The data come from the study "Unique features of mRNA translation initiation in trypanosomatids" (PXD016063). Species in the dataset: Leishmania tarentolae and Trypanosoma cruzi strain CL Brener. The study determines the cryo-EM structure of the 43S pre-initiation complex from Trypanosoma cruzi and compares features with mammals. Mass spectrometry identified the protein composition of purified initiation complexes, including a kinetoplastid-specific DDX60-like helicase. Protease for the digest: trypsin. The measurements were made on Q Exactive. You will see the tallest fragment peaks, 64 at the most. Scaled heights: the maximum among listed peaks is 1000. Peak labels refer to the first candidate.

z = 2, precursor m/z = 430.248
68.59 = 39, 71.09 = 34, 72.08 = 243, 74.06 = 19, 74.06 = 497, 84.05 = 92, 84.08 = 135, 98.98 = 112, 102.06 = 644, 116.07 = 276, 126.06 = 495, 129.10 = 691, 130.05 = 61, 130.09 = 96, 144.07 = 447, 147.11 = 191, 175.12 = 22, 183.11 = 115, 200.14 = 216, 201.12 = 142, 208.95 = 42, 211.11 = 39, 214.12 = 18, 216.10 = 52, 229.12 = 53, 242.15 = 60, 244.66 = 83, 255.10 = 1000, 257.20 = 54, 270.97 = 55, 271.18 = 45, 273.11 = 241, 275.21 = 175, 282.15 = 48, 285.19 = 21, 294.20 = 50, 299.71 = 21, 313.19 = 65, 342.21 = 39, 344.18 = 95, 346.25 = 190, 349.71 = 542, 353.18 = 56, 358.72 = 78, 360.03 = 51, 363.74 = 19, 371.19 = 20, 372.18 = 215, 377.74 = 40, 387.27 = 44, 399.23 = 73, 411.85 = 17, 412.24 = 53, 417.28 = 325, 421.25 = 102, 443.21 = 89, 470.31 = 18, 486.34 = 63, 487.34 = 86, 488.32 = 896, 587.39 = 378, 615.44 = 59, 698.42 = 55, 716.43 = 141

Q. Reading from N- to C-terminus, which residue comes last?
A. K = lysine.

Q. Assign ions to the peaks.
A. 147.11 = y1; 275.21 = y2; 346.25 = y3; 417.28 = y4; 488.32 = y5; 244.66 = y5++; 587.39 = y6; 294.20 = y6++; 716.43 = y7; 358.72 = y7++; 144.07 = b1; 273.11 = b2; 372.18 = b3; 443.21 = b4; 129.10 = y1-H2O; 130.09 = y1-NH3; 257.20 = y2-H2O; 698.42 = y7-H2O; 349.71 = y7-H2O++; 255.10 = b2-H2O; 116.07 = a1; 344.18 = a3; 421.25 = prec-H2O++; 200.14 = int(AK); 201.12 = int(EV-CO); 211.11 = int(EV-H2O); 214.12 = int(AAA); 229.12 = int(EV); 242.15 = int(VAA); 271.18 = int(AAK); 313.19 = int(VAAA); 342.21 = int(AAAK); 371.19 = int(EVAA); 72.08 = immonium V; 74.06 = immonium T; 84.05 = immonium E-H2O; 84.08 = immonium K-NH3; 102.06 = immonium E

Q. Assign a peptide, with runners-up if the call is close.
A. (+42.01)-TEVAAAKK
Est. probability: 0.99

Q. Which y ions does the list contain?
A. y1, y2, y3, y4, y5, y6 and y7.

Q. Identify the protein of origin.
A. 40S ribosomal protein S33, putative (Tc00.1047053506413.20, Q4CXV7, Trypanosoma cruzi), residues 30 to 37.

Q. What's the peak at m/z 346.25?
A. The peak at m/z 346.25 is the ion y3, which here means the last 3 residues (AKK), charge 1+.